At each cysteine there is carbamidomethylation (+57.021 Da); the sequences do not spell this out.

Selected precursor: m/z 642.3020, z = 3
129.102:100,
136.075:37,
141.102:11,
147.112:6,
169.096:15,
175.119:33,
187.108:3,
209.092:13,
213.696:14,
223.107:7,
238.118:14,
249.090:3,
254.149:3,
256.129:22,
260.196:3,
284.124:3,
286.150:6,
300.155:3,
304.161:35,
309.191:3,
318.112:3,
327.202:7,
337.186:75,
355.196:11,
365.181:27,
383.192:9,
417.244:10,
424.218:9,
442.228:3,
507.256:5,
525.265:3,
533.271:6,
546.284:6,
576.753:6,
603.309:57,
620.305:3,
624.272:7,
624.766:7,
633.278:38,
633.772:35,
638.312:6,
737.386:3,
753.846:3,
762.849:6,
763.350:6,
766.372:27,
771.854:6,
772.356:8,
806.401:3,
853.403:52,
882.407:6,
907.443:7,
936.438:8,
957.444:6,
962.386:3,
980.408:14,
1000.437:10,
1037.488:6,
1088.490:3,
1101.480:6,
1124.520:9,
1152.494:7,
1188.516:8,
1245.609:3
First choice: EPGVPASVSTM[Oxidation]SYGELER
Confidence: very strong, 99%
Lower-ranked matches: n/a
Modifications: oxidation on M11
Molecular formula: C81H129N21O31S
Theoretical neutral mass: 1923.8884 Da
Error: -2.2 ppm
Explained intensity: 56%
Source protein: Myosin-14 (Myh14, Q6URW6)
Protein positions: 223-240
Taxon: Mus musculus
Precursor neutral mass: 1923.884 Da
Order not shown by the fragments: E1-G3, P5-S7
Marked peaks:
Imm-Y: 136.075
internal PA-CO: 141.102
internal PA: 169.096
y1: 175.119
internal SV: 187.108
b2-H2O: 209.092
internal TM[Oxidation]: 249.090
internal PGV: 254.149
a3: 256.129
b3: 284.124
y2-H2O: 286.150
internal GEL: 300.155
y2: 304.161
a4: 355.196
b4-H2O: 365.181
b4: 383.192
y3: 417.244
internal PASVS: 442.228
b6-H2O: 533.271
y4: 546.284
y5: 603.309
b7-H2O: 620.305
b7: 638.312
b8: 737.386
y14-H2O²⁺: 762.849
y14-NH3²⁺: 763.350
y6: 766.372
y14²⁺: 771.854
y14²⁺ M+1: 772.356
b9-H2O: 806.401
y7: 853.403
b10-H2O: 907.443
y8-CH4SO: 936.438
y8: 1000.437
y9-CH4SO: 1037.488
y9: 1101.480
y10-CH4SO: 1124.520
y10: 1188.516

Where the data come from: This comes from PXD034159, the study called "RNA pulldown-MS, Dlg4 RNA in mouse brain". The specimen is from Mus musculus. Recorded for this sample: material: brain lysate; extract: RNA pulldown eluate (biotin elution). Digestion: trypsin. The measurements were made on Q Exactive HF.